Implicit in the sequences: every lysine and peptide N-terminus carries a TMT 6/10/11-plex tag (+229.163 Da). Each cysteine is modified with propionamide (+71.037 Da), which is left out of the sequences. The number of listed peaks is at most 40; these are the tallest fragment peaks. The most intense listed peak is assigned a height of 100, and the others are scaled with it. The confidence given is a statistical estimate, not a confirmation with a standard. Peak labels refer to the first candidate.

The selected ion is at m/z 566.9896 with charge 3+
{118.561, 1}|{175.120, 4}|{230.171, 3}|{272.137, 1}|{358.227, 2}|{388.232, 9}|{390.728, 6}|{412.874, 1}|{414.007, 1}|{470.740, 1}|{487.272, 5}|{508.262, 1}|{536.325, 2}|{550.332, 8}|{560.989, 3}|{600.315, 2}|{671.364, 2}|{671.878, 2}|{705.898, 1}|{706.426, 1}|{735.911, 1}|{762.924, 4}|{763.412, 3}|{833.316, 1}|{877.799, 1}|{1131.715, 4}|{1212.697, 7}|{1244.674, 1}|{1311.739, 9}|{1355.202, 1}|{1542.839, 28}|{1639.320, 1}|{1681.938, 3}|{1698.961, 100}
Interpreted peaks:
175.120: y1 +R
388.232: y3 +VN
600.315: y5 +PD
1212.697: y9
671.364: y10(2+) +E
358.227: b1 +Q
487.272: b2 +E
550.332: b6(2+)
1311.739: b8 +PD
705.898: b9(2+) +V
762.924: b10(2+) +N
272.137: y2-NH3
560.989: precursor-H2O(3+)
1698.961: precursor
230.171: intact tag
Potential peptides:
1. QEPASKPDVNR (confidence 99%)
Theoretical neutral mass: 1697.9466 Da
Precursor error: +0.2 ppm
Share of listed intensity explained: 73%
Backbone bonds with an ion: 6 of 10
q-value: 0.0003
Protein: Proline-rich transmembrane protein 2 (Prrt2, E9PUL5)
Residues: 108-118
Measured neutral mass: 1697.947 Da

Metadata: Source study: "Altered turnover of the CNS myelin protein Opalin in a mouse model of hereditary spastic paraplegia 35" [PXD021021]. The biological material was derived from Mus musculus. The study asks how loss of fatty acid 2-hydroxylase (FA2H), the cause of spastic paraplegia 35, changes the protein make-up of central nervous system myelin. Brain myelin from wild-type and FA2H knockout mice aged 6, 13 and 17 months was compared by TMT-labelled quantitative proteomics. The peptides result from digestion with trypsin. The data come from LTQ Orbitrap Velos. The peak lists were processed by MaxQuant, which moves fragments of known charge to their 1+ m/z.